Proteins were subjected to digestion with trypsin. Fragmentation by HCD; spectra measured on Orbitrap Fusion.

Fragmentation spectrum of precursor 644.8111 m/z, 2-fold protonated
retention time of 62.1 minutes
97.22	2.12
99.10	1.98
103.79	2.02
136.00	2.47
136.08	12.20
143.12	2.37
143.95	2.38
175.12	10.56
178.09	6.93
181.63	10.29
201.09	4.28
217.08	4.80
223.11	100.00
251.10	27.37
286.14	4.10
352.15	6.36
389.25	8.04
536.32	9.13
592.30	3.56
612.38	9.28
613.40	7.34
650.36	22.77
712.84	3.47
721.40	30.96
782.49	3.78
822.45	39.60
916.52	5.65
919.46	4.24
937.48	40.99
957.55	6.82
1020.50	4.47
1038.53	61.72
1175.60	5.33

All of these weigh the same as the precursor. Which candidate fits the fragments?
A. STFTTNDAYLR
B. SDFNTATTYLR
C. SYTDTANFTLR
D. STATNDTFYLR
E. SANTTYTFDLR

C
Tally of matched b and y ions: 1 for A, 1 for B, 10 for C, 1 for D and 1 for E.

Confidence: 0.99
Identified fragments: y1 175.12 | y3 389.25 | y4 536.32 | y5 650.36 | y6 721.40 | y7 822.45 | y8 937.48 | y9 1038.53 | b2 251.10 | b3 352.15 | y8-H2O 919.46 | y10-H2O++ 592.30 | a2 223.11 | internal TD 217.08 | Imm-Y 136.08